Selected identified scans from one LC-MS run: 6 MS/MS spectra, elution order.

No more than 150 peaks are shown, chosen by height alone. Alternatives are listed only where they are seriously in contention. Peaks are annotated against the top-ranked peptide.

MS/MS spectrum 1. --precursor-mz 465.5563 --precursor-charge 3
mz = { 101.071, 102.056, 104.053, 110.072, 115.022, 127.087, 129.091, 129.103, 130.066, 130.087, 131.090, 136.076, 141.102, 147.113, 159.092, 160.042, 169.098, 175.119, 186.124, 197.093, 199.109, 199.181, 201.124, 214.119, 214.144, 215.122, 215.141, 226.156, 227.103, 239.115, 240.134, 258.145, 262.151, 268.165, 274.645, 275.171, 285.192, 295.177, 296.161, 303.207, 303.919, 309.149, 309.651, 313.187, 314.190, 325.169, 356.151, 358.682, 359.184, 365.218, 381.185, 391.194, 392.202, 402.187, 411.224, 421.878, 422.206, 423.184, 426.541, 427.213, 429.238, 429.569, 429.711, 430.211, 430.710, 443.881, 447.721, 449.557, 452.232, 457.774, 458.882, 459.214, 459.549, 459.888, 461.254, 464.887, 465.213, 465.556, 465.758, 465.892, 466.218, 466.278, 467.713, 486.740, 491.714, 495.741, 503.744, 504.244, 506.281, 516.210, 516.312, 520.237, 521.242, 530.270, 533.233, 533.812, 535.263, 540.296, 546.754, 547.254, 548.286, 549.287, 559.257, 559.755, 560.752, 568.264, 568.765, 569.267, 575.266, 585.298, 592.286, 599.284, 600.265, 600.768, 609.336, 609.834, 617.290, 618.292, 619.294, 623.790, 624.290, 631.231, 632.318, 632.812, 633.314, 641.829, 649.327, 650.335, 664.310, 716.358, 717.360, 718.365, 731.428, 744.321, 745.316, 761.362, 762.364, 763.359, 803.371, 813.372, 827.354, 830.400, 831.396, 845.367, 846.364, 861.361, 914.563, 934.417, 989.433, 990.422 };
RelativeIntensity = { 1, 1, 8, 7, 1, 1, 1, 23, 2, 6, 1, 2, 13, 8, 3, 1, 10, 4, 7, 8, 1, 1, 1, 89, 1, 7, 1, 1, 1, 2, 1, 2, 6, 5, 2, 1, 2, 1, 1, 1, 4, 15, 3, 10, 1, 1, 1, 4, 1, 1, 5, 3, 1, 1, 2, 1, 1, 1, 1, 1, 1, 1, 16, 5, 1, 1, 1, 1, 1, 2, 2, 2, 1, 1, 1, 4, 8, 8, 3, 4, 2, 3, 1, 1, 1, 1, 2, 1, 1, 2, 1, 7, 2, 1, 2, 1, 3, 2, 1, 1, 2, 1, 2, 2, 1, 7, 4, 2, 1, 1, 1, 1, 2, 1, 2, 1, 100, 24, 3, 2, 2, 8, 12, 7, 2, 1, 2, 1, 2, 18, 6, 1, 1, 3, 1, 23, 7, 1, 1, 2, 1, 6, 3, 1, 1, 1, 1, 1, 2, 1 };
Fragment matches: 147.11 = y1 +K, 275.17 = y2 +Q, 461.25 = y3 +W, 592.29 = y4 +M, 503.74 = y7^2 +REE, 568.26 = y8^2 +E, 632.32 = y9^2 +K, 421.88 = y9^3, 803.37 = b6, 402.19 = b6^2, 934.42 = b7 +M, 467.71 = b7^2, 560.75 = b8^2 +W, 129.10 = y1-H2O, 130.09 = y1-NH3, 258.15 = y2-NH3, 575.27 = y4-NH3, 559.26 = y8-H2O^2, 623.79 = y9-NH3^2, 465.56 = p^3, 101.07 = imm Q, 102.06 = imm E, 104.05 = imm M, 159.09 = imm W, 131.09 = y1-NH3 13C, 465.89 = p^3 13C, 504.24 = y7^2 13C, 559.76 = y8-H2O^2 13C, 568.77 = y8^2 13C, 569.27 = y8^2 13C2, 624.29 = y9-NH3^2 13C
Proposed peptides:
1) MKEREEMWQK (probable, 90%)
Monoisotopic mass: 1393.6482 Da | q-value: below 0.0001 | Source protein: Serine/threonine-protein phosphatase 2A 56 kDa regulatory subunit (Ppp2r5d, Q7TNL5) | Protein positions: 492-501

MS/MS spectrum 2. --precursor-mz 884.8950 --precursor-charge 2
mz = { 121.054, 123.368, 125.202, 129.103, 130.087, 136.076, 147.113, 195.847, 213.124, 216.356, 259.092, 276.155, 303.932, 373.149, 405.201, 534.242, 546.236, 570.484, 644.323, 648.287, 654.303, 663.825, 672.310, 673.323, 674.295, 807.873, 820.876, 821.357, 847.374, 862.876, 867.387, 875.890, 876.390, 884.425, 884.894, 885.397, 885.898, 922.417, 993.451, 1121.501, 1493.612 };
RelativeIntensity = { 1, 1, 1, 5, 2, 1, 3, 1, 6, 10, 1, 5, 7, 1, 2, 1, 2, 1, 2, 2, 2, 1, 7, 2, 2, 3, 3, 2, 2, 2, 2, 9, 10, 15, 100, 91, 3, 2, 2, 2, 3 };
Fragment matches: 147.11 = y1 +K, 276.16 = y2 +E, 405.20 = y3 +E, 534.24 = y4 +E, 648.29 = y5 +N, 847.37 = y7 +AQ, 546.24 = b4, 674.30 = b5 +Q, 821.36 = b6 +F, 922.42 = b7 +T, 993.45 = b8 +A, 1121.50 = b9 +Q, 1493.61 = b12 +NEE, 129.10 = y1-H2O, 130.09 = y1-NH3, 875.89 = p-H2O^2, 884.89 = p^2, 876.39 = p-H2O^2 13C, 885.40 = p^2 13C, 885.90 = p^2 13C2
Proposed peptides:
1) ERMEQFTAQNEEEK (secure, 99%)
Monoisotopic mass: 1767.7734 Da | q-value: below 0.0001 | Source protein: Synaptopodin-2 (Synpo2, Q91YE8) | Protein positions: 493-506

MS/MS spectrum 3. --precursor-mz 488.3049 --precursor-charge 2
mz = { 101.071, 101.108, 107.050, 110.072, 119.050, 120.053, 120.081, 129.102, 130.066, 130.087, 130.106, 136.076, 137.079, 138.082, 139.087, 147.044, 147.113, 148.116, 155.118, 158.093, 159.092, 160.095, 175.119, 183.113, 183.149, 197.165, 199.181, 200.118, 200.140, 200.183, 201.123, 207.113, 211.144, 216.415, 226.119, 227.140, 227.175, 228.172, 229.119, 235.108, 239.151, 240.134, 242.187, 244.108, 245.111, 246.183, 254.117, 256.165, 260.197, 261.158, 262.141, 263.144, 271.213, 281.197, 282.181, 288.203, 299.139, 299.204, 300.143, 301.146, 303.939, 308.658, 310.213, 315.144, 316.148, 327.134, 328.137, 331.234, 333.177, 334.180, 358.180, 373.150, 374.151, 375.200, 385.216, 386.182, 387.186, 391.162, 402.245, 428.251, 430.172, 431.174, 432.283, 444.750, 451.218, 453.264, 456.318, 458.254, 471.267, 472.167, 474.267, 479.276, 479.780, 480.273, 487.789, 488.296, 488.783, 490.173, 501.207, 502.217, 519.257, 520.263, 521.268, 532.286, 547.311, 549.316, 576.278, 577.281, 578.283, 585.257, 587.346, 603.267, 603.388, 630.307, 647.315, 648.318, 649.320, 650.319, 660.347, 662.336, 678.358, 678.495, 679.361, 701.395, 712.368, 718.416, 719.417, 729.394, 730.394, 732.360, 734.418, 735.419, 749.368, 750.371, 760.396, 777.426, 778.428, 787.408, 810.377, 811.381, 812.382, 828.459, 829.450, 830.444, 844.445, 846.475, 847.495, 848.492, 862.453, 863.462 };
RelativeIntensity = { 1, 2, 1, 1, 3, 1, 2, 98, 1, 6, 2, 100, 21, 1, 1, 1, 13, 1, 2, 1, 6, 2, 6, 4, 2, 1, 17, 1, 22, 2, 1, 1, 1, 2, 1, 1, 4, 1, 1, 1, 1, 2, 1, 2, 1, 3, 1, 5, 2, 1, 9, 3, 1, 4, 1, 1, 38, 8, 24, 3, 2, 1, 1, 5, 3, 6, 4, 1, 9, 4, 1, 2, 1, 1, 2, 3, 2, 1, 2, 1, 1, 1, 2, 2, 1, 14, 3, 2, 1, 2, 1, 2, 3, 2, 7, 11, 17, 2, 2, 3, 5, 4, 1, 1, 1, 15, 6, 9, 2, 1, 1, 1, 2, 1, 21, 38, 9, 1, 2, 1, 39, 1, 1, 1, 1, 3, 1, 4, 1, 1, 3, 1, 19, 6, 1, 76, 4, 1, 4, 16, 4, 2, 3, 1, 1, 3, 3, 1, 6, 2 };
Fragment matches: 147.11 = y1 +K, 261.16 = y2 +N, 375.20 = y3 +N, 474.27 = y4 +V, 587.35 = y5 +L, 734.42 = y6 +F, 847.50 = y7 +L, 242.19 = b2 +KL, 129.10 = y1-H2O, 130.09 = y1-NH3, 101.11 = a1, 120.08 = imm F, 130.11 = y1-H2O 13C, 148.12 = y1 13C, 735.42 = y6 13C, 848.49 = y7 13C
Proposed peptides:
1) KLFLVNNK (probable, 90%)
Monoisotopic mass: 974.5913 Da | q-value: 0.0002 | Source protein: Protein phosphatase 1 regulatory subunit 7 (Ppp1r7, Q3UM45) | Protein positions: 169-176
Looks chimeric with: KQDFPLVK (2+), giving 246.18 = y2, 456.32 = y4, 519.26 = b4, 603.39 = y5, 718.42 = y6, 729.39 = b6, 828.46 = b7, 846.48 = y7

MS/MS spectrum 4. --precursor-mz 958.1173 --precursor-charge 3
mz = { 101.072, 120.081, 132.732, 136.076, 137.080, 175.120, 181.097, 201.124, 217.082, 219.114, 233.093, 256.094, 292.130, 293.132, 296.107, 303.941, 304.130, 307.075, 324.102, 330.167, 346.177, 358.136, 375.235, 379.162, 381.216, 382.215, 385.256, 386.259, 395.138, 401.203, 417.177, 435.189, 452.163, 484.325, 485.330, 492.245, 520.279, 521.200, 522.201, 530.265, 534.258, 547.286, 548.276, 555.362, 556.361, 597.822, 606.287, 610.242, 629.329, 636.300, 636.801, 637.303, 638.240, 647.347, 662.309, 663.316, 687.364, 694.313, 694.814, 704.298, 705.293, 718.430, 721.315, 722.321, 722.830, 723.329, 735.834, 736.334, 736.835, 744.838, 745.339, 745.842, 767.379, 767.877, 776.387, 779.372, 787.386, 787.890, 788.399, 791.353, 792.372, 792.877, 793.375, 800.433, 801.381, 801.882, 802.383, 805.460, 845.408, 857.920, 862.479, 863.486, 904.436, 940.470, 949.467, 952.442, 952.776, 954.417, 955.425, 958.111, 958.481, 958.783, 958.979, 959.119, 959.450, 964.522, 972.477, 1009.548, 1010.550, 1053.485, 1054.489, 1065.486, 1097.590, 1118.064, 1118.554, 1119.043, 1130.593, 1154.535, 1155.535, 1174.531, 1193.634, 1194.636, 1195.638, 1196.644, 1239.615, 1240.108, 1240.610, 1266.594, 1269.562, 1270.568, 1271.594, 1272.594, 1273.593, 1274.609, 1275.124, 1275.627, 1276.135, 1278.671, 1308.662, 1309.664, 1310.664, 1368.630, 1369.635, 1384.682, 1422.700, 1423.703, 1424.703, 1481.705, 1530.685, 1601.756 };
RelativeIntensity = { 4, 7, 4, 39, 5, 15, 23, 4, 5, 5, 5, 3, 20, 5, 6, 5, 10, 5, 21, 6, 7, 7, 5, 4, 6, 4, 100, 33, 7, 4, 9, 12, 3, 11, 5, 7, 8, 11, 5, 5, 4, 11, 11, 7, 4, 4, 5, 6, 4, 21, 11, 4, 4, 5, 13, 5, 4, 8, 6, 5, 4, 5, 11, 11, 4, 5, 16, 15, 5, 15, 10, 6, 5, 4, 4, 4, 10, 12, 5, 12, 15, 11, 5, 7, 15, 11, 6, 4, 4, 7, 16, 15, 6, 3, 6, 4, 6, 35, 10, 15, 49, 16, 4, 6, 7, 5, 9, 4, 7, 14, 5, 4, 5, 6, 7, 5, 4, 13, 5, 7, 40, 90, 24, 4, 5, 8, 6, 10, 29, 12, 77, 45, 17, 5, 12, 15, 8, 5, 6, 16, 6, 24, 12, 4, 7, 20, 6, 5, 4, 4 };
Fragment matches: 175.12 = y1 +R, 800.43 = y6, 972.48 = y8 +GD, 1174.53 = y10 +SD, 1271.59 = y11 +P, 636.30 = y11^2, 1384.68 = y12 +I, 904.44 = y16^2, 1118.06 = y20^2, 1239.62 = y22^2 +GW, 1275.12 = y23^2 +A, 324.10 = b2 +YC[+57.0215], 395.14 = b3 +A, 452.16 = b4 +G, 638.24 = b5 +W, 1065.49 = b9, 694.31 = b12^2 +HGQ, 744.84 = b13^2 +T, 1601.76 = b14 +I, 801.38 = b14^2, 735.83 = b13-H2O^2, 792.37 = b14-H2O^2, 296.11 = a2, 610.24 = a5, 101.07 = imm Q, 120.08 = imm F, 136.08 = imm Y, 137.08 = imm Y 13C, 636.80 = y11^2 13C, 637.30 = y11^2 13C2, 694.81 = b12^2 13C, 736.33 = b13-H2O^2 13C, 736.84 = b13-H2O^2 13C2, 745.34 = b13^2 13C, 745.84 = b13^2 13C2, 792.88 = b14-H2O^2 13C, 793.38 = b14-H2O^2 13C2, 801.88 = b14^2 13C, 802.38 = b14^2 13C2, 1240.11 = y22^2 13C, 1240.61 = y22^2 13C2, 1272.59 = y11 13C, 1273.59 = y11 13C2, 1275.63 = y23^2 13C, 1276.14 = y23^2 13C2
Proposed peptides:
1) YC[+57.0215]AGWADKIHGQTIPSDGDIFTYTR (secure, 99%)
Monoisotopic mass: 2871.3286 Da | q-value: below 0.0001 | Source protein: Aldehyde dehydrogenase 1A1 (Aldh1a1, P24549) | Protein positions: 132-156

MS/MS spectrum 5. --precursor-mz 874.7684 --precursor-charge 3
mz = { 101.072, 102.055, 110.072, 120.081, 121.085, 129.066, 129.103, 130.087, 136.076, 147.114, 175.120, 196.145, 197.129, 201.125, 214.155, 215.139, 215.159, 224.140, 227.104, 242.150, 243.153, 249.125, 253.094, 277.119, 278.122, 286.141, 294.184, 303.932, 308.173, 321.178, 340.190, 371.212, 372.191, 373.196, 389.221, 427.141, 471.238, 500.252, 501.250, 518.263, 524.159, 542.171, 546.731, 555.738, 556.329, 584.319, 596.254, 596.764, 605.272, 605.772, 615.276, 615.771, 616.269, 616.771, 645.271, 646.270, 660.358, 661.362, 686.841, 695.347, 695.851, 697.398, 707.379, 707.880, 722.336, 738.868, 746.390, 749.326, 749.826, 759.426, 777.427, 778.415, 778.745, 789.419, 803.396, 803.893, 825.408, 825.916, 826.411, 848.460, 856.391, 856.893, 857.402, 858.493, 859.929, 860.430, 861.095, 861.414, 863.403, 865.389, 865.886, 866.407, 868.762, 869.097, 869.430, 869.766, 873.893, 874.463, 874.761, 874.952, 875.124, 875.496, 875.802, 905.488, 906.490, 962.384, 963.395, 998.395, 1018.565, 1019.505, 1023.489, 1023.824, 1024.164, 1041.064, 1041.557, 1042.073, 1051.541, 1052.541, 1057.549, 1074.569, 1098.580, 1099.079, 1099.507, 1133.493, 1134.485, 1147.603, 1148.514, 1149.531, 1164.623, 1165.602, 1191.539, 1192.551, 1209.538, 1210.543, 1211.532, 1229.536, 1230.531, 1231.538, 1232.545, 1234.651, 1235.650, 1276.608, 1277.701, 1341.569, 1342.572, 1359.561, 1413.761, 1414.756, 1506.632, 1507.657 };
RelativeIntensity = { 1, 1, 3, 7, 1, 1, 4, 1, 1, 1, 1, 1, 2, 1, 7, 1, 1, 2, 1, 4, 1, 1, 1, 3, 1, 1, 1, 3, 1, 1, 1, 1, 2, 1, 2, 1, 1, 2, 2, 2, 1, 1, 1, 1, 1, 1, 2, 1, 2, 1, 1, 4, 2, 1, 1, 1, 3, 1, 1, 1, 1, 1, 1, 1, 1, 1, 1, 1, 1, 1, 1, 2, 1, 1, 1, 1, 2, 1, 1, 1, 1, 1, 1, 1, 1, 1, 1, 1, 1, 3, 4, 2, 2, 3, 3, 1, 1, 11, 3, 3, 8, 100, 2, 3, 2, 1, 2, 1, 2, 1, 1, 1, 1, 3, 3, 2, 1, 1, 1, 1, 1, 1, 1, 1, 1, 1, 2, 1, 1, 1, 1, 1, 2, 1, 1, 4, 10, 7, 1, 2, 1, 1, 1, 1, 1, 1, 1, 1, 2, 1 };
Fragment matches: 147.11 = y1 +K, 321.18 = y3 +SS, 660.36 = y6 +PLE, 759.43 = y7 +V, 858.49 = y8 +V, 1074.57 = y10 +DT, 1413.76 = y13 +PEL, 707.38 = y13^2, 1041.06 = y19^2, 1098.58 = y20^2 +D, 427.14 = b3 +EC[+57.0215]H, 542.17 = b4 +D, 555.74 = b9^2, 1209.54 = b10 +V, 605.27 = b10^2, 129.10 = y1-H2O, 130.09 = y1-NH3, 371.21 = y7-H2O^2, 1057.55 = y10-NH3, 524.16 = b4-H2O, 546.73 = b9-H2O^2, 1191.54 = b10-H2O, 596.76 = b10-NH3^2, 102.06 = a1, 868.76 = p-H2O^3, 874.76 = p^3, 340.19 = internal-PEL, 110.07 = imm H, 605.77 = b10^2 13C, 661.36 = y6 13C, 707.88 = y13^2 13C, 869.10 = p-H2O^3 13C, 869.43 = p-H2O^3 13C2, 869.77 = p-H2O^3 13C3, 1041.56 = y19^2 13C, 1099.08 = y20^2 13C, 1192.55 = b10-H2O 13C, 1210.54 = b10 13C, 1414.76 = y13 13C
Proposed peptides:
1) EC[+57.0215]HDPSDRLVPELDTVVPLESSK (probable, 90%)
Monoisotopic mass: 2621.2643 Da | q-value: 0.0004 | Source protein: Propionyl-CoA carboxylase beta chain, mitochondrial (Pccb, Q99MN9) | Protein positions: 292-314

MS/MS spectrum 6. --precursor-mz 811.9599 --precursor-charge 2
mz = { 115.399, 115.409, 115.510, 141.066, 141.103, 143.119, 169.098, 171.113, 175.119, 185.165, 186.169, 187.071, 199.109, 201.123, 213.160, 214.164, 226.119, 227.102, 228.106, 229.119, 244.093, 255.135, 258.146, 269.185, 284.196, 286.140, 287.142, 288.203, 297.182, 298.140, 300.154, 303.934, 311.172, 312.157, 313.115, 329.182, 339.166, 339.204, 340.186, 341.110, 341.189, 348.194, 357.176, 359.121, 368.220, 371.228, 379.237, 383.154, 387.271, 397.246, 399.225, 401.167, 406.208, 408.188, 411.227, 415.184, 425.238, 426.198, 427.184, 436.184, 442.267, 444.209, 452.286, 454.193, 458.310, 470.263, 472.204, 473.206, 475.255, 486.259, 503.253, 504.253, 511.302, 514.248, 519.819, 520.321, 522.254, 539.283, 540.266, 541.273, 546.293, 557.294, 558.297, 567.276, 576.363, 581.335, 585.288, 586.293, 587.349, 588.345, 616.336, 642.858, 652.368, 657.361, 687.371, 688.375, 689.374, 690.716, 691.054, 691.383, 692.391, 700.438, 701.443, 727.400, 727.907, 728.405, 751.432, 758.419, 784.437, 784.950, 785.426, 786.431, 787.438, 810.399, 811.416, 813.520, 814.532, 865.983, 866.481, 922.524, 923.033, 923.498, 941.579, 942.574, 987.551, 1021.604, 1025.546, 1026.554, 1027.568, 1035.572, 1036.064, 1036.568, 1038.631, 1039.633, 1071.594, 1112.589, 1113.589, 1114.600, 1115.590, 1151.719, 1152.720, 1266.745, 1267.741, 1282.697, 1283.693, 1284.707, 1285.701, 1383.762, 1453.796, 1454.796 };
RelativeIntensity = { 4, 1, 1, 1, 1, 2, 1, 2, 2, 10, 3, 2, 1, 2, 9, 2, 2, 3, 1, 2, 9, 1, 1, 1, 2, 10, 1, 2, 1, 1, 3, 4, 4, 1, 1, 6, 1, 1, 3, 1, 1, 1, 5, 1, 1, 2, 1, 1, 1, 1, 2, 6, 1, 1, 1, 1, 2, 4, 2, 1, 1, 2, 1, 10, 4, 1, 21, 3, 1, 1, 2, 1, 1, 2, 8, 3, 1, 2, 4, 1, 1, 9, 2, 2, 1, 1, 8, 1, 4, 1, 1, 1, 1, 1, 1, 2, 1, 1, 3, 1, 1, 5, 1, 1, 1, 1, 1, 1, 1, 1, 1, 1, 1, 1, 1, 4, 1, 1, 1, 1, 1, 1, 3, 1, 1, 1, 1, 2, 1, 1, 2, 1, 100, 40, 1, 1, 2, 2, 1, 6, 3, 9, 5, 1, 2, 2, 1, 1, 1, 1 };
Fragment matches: 175.12 = y1 +R, 288.20 = y2 +L, 387.27 = y3 +V, 458.31 = y4 +A, 587.35 = y5 +E, 700.44 = y6 +L, 941.58 = y8 +QL, 1038.63 = y9 +P, 519.82 = y9^2, 1151.72 = y10 +I, 576.36 = y10^2, 1266.75 = y11 +D, 187.07 = b2 +AD, 244.09 = b3 +G, 357.18 = b4 +L, 472.20 = b5 +D, 585.29 = b6 +I, 1021.60 = y9-NH3, 511.30 = y9-NH3^2, 339.17 = b4-H2O, 454.19 = b5-H2O, 567.28 = b6-H2O, 329.18 = a4, 444.21 = a5, 557.29 = a6, 143.12 = internal-GL-CO, 171.11 = internal-GL, 185.17 = internal-VL-CO, 201.12 = internal-LD-CO, 213.16 = internal-VL, 226.12 = internal-PQ, 229.12 = internal-LD, 284.20 = internal-AVL, 286.14 = internal-DGL, 300.15 = internal-EAV, 339.20 = internal-IPQ, 399.23 = internal-GLDI, 401.17 = internal-DGLD, 452.29 = internal-IPQL, 652.37 = internal-PQLLEA, 186.17 = internal-VL-CO 13C, 214.16 = internal-VL 13C, 287.14 = internal-DGL 13C, 473.21 = b5 13C, 520.32 = y9^2 13C, 558.30 = a6 13C, 586.29 = b6 13C, 701.44 = y6 13C, 1039.63 = y9 13C, 1152.72 = y10 13C, 1267.74 = y11 13C
Proposed peptides:
1) ADGLDIPQLLEAVLR (secure, 99%)
Monoisotopic mass: 1621.9039 Da | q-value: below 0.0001 | Source protein: Fucose mutarotase (Fuom, Q8R2K1) | Protein positions: 50-64

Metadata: Sample species: Mus musculus. Sample conditions: genotype: wild type; health: healthy. Enzyme used for proteolysis: trypsin. Peptides were fragmented with HCD and the spectra were recorded on Q Exactive HF-X.